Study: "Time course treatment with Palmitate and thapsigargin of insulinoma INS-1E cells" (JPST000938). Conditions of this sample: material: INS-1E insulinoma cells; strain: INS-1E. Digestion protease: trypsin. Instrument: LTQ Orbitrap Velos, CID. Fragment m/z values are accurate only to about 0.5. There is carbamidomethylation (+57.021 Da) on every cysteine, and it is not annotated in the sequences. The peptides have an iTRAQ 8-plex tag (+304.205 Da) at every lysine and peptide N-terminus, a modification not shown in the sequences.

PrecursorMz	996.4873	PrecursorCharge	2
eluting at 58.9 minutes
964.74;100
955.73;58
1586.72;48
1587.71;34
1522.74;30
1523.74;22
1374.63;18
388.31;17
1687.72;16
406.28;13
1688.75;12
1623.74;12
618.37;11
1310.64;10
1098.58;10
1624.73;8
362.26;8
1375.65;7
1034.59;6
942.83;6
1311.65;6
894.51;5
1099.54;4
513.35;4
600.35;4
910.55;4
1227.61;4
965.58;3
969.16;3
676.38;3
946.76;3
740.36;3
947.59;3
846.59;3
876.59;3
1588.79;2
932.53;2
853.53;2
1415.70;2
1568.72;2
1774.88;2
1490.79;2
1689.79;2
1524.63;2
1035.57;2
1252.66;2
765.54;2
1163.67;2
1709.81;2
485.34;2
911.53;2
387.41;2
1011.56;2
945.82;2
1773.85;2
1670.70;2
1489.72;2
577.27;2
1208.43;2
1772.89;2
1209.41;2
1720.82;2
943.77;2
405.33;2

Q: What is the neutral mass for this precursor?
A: The neutral mass is 1990.960 Da, from (m/z − 1.00728) × 2.

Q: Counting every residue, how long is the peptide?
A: Residues: 15.

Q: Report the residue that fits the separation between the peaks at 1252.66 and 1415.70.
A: Subtraction gives 163.04, which matches the residue mass of tyrosine (Y) (163.06).

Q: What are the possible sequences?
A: TPDFESTGLYSAM(ox)PR
Reliability: secure
Could also be: none

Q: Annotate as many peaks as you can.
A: y(14) = 1586.72 | y(14) iso1 = 1587.71 | y(12) = 1374.63 | b(1) = 406.28 | b(3) = 618.37 | y(10) = 1098.58 | y(12) iso1 = 1375.65 | b(5) = 894.51 | y(10) iso1 = 1099.54 | b(3)-18 = 600.35 | y(8) = 910.55 | y(11) = 1227.61 | y(6) = 740.36 | b(5)-18 = 876.59 | y(7) = 853.53 | b(10) = 1415.70 | y(14)-18 = 1568.72 | b(9) = 1252.66 | b(2)-18 = 485.34 | y(8) iso1 = 911.53 | y(5) = 577.27 | b(13) = 1720.82